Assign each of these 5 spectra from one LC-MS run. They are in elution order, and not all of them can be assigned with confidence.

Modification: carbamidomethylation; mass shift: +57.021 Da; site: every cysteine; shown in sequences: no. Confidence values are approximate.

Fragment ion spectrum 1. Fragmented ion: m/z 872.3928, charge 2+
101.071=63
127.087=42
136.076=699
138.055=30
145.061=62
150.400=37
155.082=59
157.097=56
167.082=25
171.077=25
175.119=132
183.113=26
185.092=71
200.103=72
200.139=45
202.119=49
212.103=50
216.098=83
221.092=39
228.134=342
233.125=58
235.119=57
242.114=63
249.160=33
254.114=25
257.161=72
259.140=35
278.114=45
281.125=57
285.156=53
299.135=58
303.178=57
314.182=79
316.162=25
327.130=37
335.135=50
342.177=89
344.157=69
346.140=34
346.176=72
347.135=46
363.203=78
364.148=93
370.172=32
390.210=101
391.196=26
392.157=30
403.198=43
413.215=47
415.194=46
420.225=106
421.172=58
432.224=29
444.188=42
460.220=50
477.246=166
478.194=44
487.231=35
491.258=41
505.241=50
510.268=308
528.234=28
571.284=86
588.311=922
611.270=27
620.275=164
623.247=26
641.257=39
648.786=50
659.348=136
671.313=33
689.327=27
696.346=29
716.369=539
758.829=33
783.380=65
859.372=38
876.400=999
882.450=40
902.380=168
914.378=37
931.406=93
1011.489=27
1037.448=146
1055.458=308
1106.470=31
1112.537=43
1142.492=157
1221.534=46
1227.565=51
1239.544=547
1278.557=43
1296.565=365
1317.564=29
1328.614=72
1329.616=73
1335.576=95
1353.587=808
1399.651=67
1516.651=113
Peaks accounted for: none
Possible identities: unassigned
Precursor neutral mass: 1742.771 Da

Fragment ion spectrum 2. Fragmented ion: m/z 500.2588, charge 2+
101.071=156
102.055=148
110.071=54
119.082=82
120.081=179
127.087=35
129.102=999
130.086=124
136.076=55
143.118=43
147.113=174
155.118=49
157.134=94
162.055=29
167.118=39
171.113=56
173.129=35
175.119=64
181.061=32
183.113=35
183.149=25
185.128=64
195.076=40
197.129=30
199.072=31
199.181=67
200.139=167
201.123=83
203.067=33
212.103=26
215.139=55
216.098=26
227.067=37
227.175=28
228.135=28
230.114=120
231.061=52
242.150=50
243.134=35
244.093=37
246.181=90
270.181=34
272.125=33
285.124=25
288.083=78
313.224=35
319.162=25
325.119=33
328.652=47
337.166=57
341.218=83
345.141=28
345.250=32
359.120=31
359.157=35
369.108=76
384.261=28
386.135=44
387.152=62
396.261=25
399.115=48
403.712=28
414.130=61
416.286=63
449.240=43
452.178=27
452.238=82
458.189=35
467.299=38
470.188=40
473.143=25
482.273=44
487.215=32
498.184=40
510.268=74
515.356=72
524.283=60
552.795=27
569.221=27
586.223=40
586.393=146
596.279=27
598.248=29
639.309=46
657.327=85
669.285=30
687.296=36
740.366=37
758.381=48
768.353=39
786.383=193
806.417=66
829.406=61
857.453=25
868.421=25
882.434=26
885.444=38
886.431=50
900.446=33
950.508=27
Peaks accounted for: none
Possible identities: unassigned
Precursor neutral mass: 998.503 Da

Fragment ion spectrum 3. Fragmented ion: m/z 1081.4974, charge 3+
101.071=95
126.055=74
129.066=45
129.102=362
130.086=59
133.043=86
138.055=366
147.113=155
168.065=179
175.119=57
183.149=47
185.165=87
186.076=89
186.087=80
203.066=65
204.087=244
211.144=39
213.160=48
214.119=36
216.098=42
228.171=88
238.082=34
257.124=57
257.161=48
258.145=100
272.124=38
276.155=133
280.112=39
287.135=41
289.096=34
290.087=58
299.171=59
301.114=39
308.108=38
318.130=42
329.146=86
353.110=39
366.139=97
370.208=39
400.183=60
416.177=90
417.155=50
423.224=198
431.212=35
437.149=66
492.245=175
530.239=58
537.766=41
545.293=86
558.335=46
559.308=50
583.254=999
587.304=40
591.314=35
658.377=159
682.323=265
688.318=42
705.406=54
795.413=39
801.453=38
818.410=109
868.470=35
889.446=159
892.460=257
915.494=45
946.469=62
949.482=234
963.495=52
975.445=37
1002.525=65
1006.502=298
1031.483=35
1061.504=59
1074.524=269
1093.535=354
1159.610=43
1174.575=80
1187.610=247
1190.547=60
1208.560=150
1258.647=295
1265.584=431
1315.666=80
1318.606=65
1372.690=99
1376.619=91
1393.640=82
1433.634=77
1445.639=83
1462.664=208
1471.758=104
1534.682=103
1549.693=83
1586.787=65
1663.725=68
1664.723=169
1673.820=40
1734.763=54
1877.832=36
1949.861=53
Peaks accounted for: none
Possible identities: unknown
Precursor neutral mass: 3241.470 Da

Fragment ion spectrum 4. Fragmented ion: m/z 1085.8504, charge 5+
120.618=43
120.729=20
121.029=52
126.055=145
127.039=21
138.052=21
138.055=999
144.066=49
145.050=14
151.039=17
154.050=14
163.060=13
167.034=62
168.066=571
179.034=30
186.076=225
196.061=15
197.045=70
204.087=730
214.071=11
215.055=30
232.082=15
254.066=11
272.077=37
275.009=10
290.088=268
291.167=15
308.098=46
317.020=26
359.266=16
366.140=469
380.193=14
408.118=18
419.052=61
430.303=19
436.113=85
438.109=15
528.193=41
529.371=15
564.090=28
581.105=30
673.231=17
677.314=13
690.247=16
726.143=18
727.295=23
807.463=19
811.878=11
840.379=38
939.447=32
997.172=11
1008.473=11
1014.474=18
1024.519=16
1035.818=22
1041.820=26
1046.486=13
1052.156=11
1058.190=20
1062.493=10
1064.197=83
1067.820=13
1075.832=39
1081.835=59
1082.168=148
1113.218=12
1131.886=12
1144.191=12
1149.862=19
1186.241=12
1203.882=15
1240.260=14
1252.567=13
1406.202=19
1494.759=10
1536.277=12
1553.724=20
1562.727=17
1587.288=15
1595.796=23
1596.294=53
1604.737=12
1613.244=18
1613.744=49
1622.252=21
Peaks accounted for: none
Possible identities: no peptide assigned
Precursor neutral mass: 5424.216 Da

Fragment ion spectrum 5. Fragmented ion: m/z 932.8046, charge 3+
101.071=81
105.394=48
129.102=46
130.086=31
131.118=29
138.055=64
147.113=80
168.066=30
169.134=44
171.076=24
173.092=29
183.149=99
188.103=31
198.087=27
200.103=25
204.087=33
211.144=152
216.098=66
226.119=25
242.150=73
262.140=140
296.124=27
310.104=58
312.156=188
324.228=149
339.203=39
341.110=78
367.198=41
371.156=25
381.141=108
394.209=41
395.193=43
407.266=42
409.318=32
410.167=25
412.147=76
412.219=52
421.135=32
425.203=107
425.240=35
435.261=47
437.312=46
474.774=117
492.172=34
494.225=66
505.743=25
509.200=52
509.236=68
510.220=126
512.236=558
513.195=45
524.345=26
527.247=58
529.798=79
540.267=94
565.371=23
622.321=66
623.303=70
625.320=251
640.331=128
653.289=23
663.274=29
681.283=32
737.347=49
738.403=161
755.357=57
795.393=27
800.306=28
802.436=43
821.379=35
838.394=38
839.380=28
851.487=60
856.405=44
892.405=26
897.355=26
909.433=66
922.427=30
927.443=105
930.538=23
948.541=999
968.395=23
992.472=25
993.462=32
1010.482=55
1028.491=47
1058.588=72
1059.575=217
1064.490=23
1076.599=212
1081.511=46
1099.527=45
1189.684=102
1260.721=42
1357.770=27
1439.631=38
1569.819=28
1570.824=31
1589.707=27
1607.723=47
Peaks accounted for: none
Possible identities: unassigned
Precursor neutral mass: 2795.392 Da

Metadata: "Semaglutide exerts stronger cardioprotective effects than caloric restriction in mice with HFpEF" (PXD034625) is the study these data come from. The material is from Mus musculus. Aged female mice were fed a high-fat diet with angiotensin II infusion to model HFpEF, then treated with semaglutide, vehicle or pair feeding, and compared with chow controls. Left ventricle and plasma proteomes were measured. Proteins from plasma digested with trypsin, peptides fractionated offline (Dionex Ultimate 3000), separated by Easy-nLC 1200 and measured on Orbitrap Exploris 480 or Q Exactive HF; DDA library runs, DIA for samples. Recorded for this sample: material: blood plasma. Digestion protease: trypsin. Fragmentation technique: HCD.